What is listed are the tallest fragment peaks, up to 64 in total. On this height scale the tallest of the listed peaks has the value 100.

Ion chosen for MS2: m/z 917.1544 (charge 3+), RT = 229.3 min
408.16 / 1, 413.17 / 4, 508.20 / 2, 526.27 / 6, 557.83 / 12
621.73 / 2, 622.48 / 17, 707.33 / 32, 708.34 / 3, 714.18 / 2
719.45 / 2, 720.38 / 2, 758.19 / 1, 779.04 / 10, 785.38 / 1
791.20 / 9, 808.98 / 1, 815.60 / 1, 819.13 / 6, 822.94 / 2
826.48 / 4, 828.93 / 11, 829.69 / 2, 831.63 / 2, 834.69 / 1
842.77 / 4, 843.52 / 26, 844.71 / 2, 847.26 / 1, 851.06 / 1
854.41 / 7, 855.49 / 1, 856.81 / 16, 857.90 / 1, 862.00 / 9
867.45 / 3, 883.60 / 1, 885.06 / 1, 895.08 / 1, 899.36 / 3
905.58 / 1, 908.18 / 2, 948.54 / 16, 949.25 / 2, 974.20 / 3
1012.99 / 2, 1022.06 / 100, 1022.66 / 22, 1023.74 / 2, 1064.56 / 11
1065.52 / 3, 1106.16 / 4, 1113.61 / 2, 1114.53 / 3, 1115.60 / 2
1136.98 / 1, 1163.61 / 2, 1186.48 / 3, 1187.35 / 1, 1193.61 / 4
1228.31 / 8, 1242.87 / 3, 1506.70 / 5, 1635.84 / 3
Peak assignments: y(6) 707.33, y(7) +F 854.41, y(9) +PL 1064.56, y(10) +E 1193.61, y(13) +PSE 1506.70, y(14) +E 1635.84, b(6)²⁺ 557.83, b(7)²⁺ +E 622.48, b(10)²⁺ +PSE 779.04, b(11)²⁺ +E 843.52, b(13)²⁺ +PL 948.54, b(14)²⁺ +F 1022.06, b(16)²⁺ +PA 1106.16, b(17)²⁺ +D 1163.61, b(18)²⁺ +E 1228.31, y(6) 13C 708.34, y(7) 13C 855.49, y(9) 13C 1065.52
Candidate sequences:
#1 (tmt)-K(tmt)LDVTVEPSEEPLFPADELY | 99%
PTMs: a TMT 6/10/11-plex tag on the N-terminus and a TMT 6/10/11-plex tag on K1
Chemical formula: C121[13C]8H199N23[15N]2O40
Precursor mass error: -3.7 ppm
Matched intensity: 62%
Backbone bonds with an ion: 9 of 19
Neutral mass: 2748.441 Da
Peptide ends: one end was not made by the enzyme
Order taken from the database: K1-V6, P8-E10, P12-L13, P15-A16, L19-Y20

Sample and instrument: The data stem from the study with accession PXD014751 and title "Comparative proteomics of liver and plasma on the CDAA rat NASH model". Species sampled: Rattus norvegicus. The sample: strain: Han Wistar (RjHan:WI); time: 12 weeks on diet; diet: CDAA and CSAA animals mixed in one TMT plex. The digest was prepared with trypsin. MS instrument: Orbitrap Fusion Lumos | fragmentation: CID. Low-resolution MS/MS; allow 0.5 m/z on fragment masses.